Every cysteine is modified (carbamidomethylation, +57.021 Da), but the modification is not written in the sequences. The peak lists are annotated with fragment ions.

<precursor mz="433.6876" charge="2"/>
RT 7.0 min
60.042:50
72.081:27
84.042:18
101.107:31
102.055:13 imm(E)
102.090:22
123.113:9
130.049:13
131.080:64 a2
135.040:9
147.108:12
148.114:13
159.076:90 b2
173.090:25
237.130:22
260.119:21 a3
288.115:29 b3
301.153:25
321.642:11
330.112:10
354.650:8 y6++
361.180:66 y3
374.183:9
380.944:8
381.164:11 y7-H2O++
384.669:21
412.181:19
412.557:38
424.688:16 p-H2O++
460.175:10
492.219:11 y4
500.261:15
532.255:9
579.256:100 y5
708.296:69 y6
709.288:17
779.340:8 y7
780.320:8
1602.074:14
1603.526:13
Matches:
  SAESMGER	99%
Calculated monoisotopic mass: 865.3600 Da; Precursor mass error: +0.8 ppm; Share of listed intensity explained: 51%; Cleavages seen: 5 of 7; From protein: Phosphoesterase (hflC, I3R2N0); Position in protein: 247-254; Species: Haloferax mediterranei; Residues the ladder does not order: G6-R8

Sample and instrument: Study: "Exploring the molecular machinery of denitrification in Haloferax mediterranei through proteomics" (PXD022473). Derived from Haloferax mediterranei ATCC 33500. Sample details: strain: R-4 (ATCC 33500); material: membrane fraction (detergent micelles); genotype: wild type; treatment: anaerobic with 50 mM nitrate (denitrifying); time: 6 days anaerobic incubation; medium: 20% salt water with 0.5% yeast extract; extract: Triton X-100 solubilised membrane proteins; method: reversed-phase peptide LC, positive ESI QTOF, Auto MS/MS. Protein digestion was performed with trypsin. The fragmentation method was CID.